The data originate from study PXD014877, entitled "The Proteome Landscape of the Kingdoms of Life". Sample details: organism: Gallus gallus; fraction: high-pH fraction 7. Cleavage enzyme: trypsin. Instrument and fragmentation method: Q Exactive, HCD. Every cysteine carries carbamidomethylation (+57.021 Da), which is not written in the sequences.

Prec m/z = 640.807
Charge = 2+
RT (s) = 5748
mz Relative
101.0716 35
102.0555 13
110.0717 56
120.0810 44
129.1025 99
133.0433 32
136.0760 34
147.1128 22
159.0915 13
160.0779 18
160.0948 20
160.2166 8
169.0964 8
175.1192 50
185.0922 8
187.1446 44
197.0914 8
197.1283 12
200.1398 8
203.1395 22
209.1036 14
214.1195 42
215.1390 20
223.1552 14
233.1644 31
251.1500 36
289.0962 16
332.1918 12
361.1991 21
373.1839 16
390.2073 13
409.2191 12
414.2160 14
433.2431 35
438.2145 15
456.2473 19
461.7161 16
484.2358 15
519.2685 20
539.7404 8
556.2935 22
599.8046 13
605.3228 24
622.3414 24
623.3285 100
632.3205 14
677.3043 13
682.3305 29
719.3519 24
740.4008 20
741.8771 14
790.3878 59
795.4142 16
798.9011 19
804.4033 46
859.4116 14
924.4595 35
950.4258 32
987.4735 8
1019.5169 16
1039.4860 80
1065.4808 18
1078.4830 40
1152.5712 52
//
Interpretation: ITGHFYACQLA
Chance of being right: 99%
Modifications: only the fixed ones
Monoisotopic mass: 1279.6019 Da
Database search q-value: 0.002
From protein: Insulin-like growth factor 2 mRNA-binding protein 3 (IGF2BP3, Q5ZLP8)
Residues: 543-553
Cleavage: one end was not made by the enzyme
Residues whose order the peaks leave open: I1-T2, G3-H4, L10-A11
Ions assigned:
203.1395 y2
215.1390 b2
409.2191 b4
556.2935 b5
719.3519 b6
790.3878 b7
950.4258 b8
1078.4830 b9
539.7404 b9^2+
197.1283 b2-H2O
187.1446 a2
101.0716 Imm-Q
110.0717 Imm-H
120.0810 Imm-F
133.0433 Imm-C(cam)
136.0760 Imm-Y